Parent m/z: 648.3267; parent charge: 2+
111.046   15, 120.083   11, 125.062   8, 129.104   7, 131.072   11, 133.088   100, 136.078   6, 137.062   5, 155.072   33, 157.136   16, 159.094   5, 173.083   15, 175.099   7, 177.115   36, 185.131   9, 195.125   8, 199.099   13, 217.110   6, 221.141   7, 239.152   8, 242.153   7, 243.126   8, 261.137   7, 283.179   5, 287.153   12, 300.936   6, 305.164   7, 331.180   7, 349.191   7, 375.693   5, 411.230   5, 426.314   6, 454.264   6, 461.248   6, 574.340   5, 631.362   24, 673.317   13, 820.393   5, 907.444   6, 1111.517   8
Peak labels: 157.136 a(2), 673.317 y(6), 120.083 immonium F, 185.131 b(2), 1111.517 y(10), 129.104 y(1)-H2O, 242.153 b(3), 820.393 y(7)
Putative IDs:
* ALGFSFPDNAEK [90%]
PTMs: none
Calculated mass: 1294.6194 Da
Error: +15.0 ppm
Protein: Glyoxalase (BTBSAS_50137, A0A1D2KG62)
Protein positions: 22-33
Measured neutral mass: 1294.639 Da
Stretches of unproven order: A1-L2, F4-S5, P7-K12

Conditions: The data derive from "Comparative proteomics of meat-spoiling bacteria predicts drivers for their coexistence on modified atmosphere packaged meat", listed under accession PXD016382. Sample conditions: material: bacterial cells; medium: meat simulation medium; time: exponential growth phase. Proteins were cut into peptides with trypsin. Fragment spectra were generated by HCD and measured on Q Exactive HF-X.